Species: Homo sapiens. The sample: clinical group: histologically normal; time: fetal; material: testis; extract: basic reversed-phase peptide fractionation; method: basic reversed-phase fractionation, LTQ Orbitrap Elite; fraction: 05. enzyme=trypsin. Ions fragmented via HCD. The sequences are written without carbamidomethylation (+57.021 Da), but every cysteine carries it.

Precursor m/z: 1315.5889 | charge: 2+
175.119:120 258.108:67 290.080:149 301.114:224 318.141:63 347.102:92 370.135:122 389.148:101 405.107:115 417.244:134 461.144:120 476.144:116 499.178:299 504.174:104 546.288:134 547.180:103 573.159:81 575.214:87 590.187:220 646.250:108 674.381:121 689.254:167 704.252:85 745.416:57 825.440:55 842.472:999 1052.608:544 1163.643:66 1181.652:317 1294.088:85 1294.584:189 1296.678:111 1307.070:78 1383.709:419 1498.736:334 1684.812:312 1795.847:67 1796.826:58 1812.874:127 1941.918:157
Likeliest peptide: (+43.01)-AADCEVEQWDSDEPIPAKELER (confidence 99%)
Error: +1.1 ppm
Bonds covered: 17 of 21
Protein match: Glyoxylate reductase/hydroxypyruvate reductase (GRHPR, Q9UBQ7)
Stretches of unproven order: A1-D3, P14-I15, L20-E21
Labelled peaks: y1 = 175.119, internal-EQ = 258.108, internal-CE = 290.080, b3 = 301.114, internal-ADC = 347.102, internal-CEV = 389.148, internal-DCE = 405.107, y3 = 417.244, b4 = 461.144, internal-ADCE = 476.144, internal-DCEV = 504.174, y4 = 546.288, b5 = 590.187, y5 = 674.381, b6 = 689.254, y6 = 745.416, y7-NH3 = 825.440, y7 = 842.472, y9 = 1052.608, y10-H2O = 1163.643, y10 = 1181.652, y11 = 1296.678, parent-NH3(2+) = 1307.070, y12 = 1383.709, y13 = 1498.736, y14 = 1684.812, y15-NH3 = 1795.847, y15 = 1812.874, y16 = 1941.918